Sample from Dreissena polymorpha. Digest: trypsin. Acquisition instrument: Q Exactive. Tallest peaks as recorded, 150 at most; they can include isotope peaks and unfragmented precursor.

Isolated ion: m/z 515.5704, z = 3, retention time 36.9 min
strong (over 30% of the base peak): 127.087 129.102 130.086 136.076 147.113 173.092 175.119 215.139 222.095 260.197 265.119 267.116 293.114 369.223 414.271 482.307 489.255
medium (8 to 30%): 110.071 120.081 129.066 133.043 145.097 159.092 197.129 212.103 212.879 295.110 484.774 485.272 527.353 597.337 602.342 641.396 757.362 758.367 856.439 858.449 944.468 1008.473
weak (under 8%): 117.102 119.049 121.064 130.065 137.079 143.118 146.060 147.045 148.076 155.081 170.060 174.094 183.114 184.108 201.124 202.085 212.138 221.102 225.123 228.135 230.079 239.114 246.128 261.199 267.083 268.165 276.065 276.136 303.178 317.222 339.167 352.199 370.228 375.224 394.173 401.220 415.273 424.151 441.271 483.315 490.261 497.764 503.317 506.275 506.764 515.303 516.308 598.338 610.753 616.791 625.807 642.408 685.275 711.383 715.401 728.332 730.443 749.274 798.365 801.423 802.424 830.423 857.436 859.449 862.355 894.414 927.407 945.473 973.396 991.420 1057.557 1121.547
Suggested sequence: MYELNDEM[+15.9949]KDIK, confident
Formula: C65H105N15O24S2 | Calculated monoisotopic mass: 1543.6898 Da | Mass error: -0.3 ppm | Intensity explained: 36% | Cleavages seen: 8 of 11 | Measured neutral mass: 1543.689 Da | Residues the ladder does not order: M1-Y2, D6-M8
Fragment annotation: 129.102 y1-H2O+, 130.086 y1-NH3+, 136.076 Imm-Y, 137.079 Imm-Y iso1, 147.113 y1+, 260.197 y2+, 261.199 y2+ iso1, 267.116 a2+, 295.110 b2+, 375.224 y3+, 424.151 b3+, 503.317 y4+, 616.791 y10-H2O++, 625.807 y10++, 715.401 y6-CH4SO+, 749.274 b6-NH3+, 830.423 y7-CH4SO+, 894.414 y7+, 944.468 y8-CH4SO+, 945.473 y8-CH4SO+ iso1, 1008.473 y8+, 1057.557 y9-CH4SO+, 1121.547 y9+
Probably mixed in: TAVC[+57.0215]DIPPR, 2+, precursor 514.76. Ions: 173.092 b2+, 175.119 y1+, 369.223 y3+, 482.307 y4+, 597.337 y5+, 757.362 y6+